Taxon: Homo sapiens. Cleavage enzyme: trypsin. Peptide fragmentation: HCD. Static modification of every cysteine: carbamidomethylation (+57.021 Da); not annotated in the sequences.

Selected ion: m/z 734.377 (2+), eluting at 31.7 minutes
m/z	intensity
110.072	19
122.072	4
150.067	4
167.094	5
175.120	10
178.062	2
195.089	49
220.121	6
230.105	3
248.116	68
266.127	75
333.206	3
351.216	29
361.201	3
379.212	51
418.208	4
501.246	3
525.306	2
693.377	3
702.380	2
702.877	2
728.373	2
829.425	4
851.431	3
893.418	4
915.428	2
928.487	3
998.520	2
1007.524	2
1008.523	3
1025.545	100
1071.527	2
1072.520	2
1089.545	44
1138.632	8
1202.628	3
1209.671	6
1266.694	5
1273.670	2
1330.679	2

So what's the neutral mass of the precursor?
Result 1466.739 Da; calc: (m/z − 1.00728) × 2.

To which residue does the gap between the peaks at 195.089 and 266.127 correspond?
gap=71.038; residue=alanine (A); residue mass=71.037

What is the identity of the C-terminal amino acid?
It is arginine (R).

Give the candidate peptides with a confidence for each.
HGAIPVTNLM[+15.9949]AGDR
How sure: confident

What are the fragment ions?
m/z 175.120: y1
m/z 418.208: y4
m/z 893.418: y8
m/z 1089.545: y10
m/z 1202.628: y11
m/z 1273.670: y12
m/z 1330.679: y13
m/z 195.089: b2
m/z 266.127: b3
m/z 379.212: b4
m/z 501.246: y5-CH4SO
m/z 728.373: y7-CH4SO
m/z 829.425: y8-CH4SO
m/z 928.487: y9-CH4SO
m/z 1025.545: y10-CH4SO
m/z 1071.527: y10-H2O
m/z 1072.520: y10-NH3
m/z 1138.632: y11-CH4SO
m/z 1209.671: y12-CH4SO
m/z 1266.694: y13-CH4SO
m/z 248.116: b3-H2O
m/z 361.201: b4-H2O
m/z 167.094: a2
m/z 351.216: a4
m/z 702.380: precursor-CH4SO²⁺
m/z 525.306: PVTNL internal
m/z 110.072: imm(H)
m/z 702.877: precursor-CH4SO²⁺ M+1

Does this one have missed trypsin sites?
None.

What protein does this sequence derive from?
DNA replication ATP-dependent helicase/nuclease DNA2 (DNA2, P51530), residues 504 to 517.

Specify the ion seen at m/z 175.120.
The peak at m/z 175.120 belongs to y1, i.e. the last residue (R), charge 1+.

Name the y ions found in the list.
y1, y4, y8, y10, y11, y12 and y13.